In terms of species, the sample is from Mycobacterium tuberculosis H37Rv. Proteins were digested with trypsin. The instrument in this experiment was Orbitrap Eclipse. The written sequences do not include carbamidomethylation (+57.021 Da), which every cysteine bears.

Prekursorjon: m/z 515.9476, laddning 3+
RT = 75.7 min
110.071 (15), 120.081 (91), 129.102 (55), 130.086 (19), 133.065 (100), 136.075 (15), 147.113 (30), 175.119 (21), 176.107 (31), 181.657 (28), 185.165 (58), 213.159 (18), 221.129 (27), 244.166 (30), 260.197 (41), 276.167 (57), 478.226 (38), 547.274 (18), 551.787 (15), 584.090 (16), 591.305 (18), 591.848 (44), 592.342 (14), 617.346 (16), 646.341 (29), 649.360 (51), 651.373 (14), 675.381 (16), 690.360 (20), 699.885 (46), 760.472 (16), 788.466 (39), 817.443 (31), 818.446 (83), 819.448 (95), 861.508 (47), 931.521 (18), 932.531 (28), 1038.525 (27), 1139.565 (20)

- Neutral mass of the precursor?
  Neutral mass = 3 × (m/z − 1.00728) = 1544.821 Da.

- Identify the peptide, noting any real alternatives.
  FTDARVPIVGDDIK
Est. probability: 99%
Lower-ranked matches: none

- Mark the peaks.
  F immonium (120.081); y1-H2O (129.102); y1-NH3 (130.086); y1 (147.113); a2 (221.129); y2 (260.197); y5 (547.274); y11(2+) (591.848); y6 (646.341); y12(2+) (649.360); b6 (690.360); y13(2+) (699.885)